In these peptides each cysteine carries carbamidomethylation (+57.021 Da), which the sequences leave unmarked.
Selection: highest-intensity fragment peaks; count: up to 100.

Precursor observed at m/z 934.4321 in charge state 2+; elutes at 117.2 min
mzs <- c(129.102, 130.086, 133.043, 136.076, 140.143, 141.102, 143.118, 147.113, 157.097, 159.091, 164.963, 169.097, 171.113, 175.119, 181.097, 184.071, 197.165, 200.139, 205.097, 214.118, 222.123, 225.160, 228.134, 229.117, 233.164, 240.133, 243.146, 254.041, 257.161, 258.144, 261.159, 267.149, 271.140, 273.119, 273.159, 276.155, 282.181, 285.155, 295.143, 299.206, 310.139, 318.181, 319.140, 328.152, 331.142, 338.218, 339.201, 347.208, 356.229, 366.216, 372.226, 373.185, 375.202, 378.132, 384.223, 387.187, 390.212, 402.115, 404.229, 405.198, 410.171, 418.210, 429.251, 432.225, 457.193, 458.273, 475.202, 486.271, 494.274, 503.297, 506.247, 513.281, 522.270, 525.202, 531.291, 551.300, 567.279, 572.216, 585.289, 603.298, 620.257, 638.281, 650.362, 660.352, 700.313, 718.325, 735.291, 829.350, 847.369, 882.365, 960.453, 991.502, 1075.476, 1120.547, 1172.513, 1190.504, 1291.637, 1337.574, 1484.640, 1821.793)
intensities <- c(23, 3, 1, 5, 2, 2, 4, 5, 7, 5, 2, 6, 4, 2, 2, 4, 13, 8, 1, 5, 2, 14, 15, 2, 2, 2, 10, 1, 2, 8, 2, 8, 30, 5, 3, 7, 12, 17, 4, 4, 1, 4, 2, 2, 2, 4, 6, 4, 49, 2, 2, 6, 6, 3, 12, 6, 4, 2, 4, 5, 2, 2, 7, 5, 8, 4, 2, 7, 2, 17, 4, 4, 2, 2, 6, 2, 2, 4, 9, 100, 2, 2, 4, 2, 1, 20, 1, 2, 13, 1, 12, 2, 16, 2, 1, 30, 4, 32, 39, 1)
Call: GVGGIFFDDLEDPTEEK
Posterior probability: 99%
Next best: none
PTMs: none; Molecular formula: C83H122N18O31; Error: -1.4 ppm; Backbone bonds with an ion: 15 of 16; Protein's organism: Nematostella vectensis; Observed mass: 1866.850 Da; Residues the ladder does not order: G1-V2
Labelled peaks: 147.113 = y1 +K | 276.155 = y2 +E | 405.198 = y3 +E | 506.247 = y4 +T | 603.298 = y5 +P | 718.325 = y6 +D | 847.369 = y7 +E | 960.453 = y8 +L | 1075.476 = y9 +D | 1190.504 = y10 +D | 1337.574 = y11 +F | 1484.640 = y12 +F | 157.097 = b2 +GV | 214.118 = b3 +G | 271.140 = b4 +G | 384.223 = b5 +I | 531.291 = b6 +F | 130.086 = y1-NH3 | 258.144 = y2-H2O | 387.187 = y3-H2O | 585.289 = y5-H2O | 700.313 = y6-H2O | 829.350 = y7-H2O | 366.216 = b5-H2O | 513.281 = b6-H2O | 660.352 = b7-H2O | 129.102 = a2 | 243.146 = a4 | 356.229 = a5 | 503.297 = a6 | 143.118 = internal GI-CO | 171.113 = internal GI | 228.134 = internal GGI | 229.117 = internal DL | 233.164 = internal IF-CO | 261.159 = internal IF | 267.149 = internal FF-CO | 295.143 = internal FF | 310.139 = internal PTE-H2O | 318.181 = internal GIF | 328.152 = internal PTE | 375.202 = internal GGIF | 378.132 = internal FDD | 410.171 = internal FFD | 457.193 = internal PTEE

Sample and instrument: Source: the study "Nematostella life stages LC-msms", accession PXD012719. Organism of origin: Nematostella vectensis. The peptides result from digestion with trypsin. Instrument: Q Exactive, HCD.